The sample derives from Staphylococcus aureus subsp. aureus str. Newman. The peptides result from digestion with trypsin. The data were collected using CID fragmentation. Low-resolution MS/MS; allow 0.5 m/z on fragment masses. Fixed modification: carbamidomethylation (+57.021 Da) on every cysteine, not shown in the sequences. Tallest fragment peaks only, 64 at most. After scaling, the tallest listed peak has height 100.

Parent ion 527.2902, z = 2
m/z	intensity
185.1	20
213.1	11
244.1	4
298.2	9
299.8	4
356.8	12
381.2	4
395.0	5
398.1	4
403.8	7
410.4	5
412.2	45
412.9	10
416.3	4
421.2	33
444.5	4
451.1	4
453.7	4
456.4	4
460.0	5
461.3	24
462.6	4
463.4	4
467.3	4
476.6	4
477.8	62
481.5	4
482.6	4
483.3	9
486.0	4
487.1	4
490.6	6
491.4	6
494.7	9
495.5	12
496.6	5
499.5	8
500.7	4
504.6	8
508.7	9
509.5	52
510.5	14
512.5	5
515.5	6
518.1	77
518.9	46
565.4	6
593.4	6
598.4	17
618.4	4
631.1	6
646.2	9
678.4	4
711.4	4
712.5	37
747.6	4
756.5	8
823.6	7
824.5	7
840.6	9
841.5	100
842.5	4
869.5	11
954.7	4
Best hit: VIENHYIR(+10.01) (confidence 0.99)
Calculated mass: 1052.5642 Da
Matched intensity: 55%
Protein: NH(3)-dependent NAD(+) synthetase (nadE, A6QIE0)
Residues: 249-256
Species: Staphylococcus aureus
Observed mass: 1052.566 Da
Peak annotations:
185.1 y1
298.2 y2
461.3 y3
598.4 y4
299.8 y4²⁺
712.5 y5
356.8 y5²⁺
841.5 y6
421.2 y6²⁺
477.8 y7²⁺
213.1 b2
456.4 b4
593.4 b5
756.5 b6
869.5 b7
823.6 y6-H2O
824.5 y6-NH3
565.4 a5
518.1 precursor-H2O²⁺
842.5 y6 iso1